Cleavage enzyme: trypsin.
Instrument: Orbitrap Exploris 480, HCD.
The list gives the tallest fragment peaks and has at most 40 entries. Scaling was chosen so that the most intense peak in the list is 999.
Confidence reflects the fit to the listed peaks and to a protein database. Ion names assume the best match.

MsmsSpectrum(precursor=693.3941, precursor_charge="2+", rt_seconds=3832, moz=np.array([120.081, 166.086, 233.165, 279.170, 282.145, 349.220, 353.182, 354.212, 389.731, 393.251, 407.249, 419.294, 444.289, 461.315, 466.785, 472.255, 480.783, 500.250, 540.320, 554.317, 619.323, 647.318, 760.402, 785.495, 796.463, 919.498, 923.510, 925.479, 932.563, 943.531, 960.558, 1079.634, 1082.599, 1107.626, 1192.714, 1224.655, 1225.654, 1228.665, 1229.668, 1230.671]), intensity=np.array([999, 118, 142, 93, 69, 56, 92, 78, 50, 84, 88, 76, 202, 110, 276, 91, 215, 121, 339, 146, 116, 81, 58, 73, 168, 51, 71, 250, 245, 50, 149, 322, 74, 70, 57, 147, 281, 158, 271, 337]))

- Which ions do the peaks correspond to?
  166.086 y1
279.170 y2
925.479 y8
461.315 b1
407.249 b5(2+)
960.558 b6
480.783 b6(2+)
1107.626 b7
554.317 b7(2+)
796.463 b5-NH3
943.531 b6-NH3
932.563 a6
1079.634 a7
282.145 internal PPS
353.182 internal PPSA
500.250 internal PPSAF
647.318 internal PPSAFF
120.081 F immonium

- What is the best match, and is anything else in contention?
  (tmtpro)-RPPSAFFLF
Chance of being right: 99%
Close rivals: -

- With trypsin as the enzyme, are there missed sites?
  No, none.

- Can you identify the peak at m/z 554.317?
  That's b7(2+) at m/z 554.317, in other words the first 7 residues (RPPSAFF), charge 2+.

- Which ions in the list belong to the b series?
  b1, b5, b6 and b7.